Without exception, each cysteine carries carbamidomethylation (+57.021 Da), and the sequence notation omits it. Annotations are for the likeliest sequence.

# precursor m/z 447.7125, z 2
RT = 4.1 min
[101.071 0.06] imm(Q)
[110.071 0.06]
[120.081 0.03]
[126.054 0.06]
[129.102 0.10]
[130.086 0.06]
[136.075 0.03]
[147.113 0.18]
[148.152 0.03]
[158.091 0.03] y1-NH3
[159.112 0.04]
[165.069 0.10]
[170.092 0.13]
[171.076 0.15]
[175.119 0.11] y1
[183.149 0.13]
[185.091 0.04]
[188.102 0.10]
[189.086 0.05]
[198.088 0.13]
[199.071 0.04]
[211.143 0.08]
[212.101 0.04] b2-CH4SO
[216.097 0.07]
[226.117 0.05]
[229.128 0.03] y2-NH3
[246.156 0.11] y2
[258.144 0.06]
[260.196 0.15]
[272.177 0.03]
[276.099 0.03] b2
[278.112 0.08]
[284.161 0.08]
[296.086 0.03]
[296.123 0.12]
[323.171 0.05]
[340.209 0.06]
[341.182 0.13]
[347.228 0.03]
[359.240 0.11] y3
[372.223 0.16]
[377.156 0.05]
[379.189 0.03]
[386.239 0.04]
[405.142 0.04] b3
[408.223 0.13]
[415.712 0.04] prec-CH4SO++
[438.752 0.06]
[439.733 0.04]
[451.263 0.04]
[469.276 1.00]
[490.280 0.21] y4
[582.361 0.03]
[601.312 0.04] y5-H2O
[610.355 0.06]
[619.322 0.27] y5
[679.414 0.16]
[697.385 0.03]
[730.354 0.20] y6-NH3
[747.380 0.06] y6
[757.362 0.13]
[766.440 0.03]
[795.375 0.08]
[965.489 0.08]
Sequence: M[Oxidation]QEMIAR (0.99)
Modified residues: oxidation on M1; Molecular formula: C35H63N11O12S2; Theoretical neutral mass: 893.4099 Da; Error: +0.6 ppm; Explained intensity: 23%; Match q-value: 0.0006; Neutral mass: 893.410 Da

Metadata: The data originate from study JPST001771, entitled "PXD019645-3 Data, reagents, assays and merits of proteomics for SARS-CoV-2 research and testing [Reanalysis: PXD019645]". Sample conditions: material: cells. The sample was digested using trypsin. Note that the instrument was Orbitrap Fusion Lumos.